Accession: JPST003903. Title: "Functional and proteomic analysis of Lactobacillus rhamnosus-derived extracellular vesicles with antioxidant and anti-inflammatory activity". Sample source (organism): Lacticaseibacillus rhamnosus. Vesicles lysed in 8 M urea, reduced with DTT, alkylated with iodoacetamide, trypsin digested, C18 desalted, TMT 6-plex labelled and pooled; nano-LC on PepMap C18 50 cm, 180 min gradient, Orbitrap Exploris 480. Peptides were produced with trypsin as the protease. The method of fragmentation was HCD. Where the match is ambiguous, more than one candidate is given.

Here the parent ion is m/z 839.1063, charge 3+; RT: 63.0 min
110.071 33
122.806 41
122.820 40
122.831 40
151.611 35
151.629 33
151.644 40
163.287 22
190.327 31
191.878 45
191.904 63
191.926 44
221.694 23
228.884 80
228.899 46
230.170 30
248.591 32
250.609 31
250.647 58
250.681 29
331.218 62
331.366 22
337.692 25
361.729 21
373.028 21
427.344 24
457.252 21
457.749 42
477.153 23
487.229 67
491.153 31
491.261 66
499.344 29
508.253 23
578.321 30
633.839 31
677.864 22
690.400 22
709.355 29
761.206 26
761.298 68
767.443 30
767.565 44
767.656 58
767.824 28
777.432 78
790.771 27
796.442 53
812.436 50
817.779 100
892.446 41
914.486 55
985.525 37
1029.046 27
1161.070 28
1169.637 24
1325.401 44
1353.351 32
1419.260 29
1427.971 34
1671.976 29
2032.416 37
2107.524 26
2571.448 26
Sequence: (+229.16)-TPVM(+15.99)M(+15.99)APTAAQGLAHSQGEK(+229.16)
Chance of being right: 0.90
Mods: a TMT 6/10/11-plex tag on the N-terminus, oxidation on M4, oxidation on M5 and a TMT 6/10/11-plex tag on K20
Elemental formula: C101[13C]8H181N27[15N]2O34S2
Theoretical neutral mass: 2514.2976 Da
Share of listed intensity explained: 27%
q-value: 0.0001
Measured neutral mass: 2514.297 Da
Peak annotations: 690.40 y4, 777.43 y5, 914.49 y6, 457.75 y6++, 985.53 y7, 578.32 y9++, 677.86 y11++, 812.44 y14++, 331.22 b1, 892.45 b6, 633.84 y10-NH3++, 499.34 a3, 817.78 precursor-CH4SO+++, 110.07 imm(H), 230.17 intact tag